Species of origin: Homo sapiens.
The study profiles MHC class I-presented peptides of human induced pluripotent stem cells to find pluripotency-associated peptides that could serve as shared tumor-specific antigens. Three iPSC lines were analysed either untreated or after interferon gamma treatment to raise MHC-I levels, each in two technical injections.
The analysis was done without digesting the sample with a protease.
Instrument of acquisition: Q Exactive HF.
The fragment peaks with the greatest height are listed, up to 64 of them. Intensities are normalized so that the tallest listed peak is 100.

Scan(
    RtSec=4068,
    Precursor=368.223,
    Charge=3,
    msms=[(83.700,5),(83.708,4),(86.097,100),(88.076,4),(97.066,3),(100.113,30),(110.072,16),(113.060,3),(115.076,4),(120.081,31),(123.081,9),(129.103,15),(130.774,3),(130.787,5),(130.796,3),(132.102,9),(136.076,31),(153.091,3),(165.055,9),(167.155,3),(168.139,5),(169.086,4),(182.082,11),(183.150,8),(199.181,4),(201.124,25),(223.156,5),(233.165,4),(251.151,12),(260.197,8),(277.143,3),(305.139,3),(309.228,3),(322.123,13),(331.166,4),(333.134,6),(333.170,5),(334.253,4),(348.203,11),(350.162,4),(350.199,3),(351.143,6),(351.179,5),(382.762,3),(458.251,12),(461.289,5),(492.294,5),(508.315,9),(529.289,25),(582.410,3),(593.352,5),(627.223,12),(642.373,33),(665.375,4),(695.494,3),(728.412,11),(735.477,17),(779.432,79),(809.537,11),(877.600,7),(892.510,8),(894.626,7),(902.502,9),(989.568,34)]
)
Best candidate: LPLHIAPRW - very high
Modifications: none; Monoisotopic mass: 1101.6447 Da; Protein: E3 ubiquitin-protein ligase ZNRF1 (ZNRF1, Q8ND25); Protein positions: 128-136; Observed mass: 1101.647 Da
Marked peaks:
L/I immonium	86.097
y6	779.432
y8	989.568
y5	642.373
y4	529.289
H immonium	110.072
int. LH	251.151
y3	458.251
int. PLH	348.203
a2	183.150
y7	892.510
int. LH-CO	223.156
b4	461.289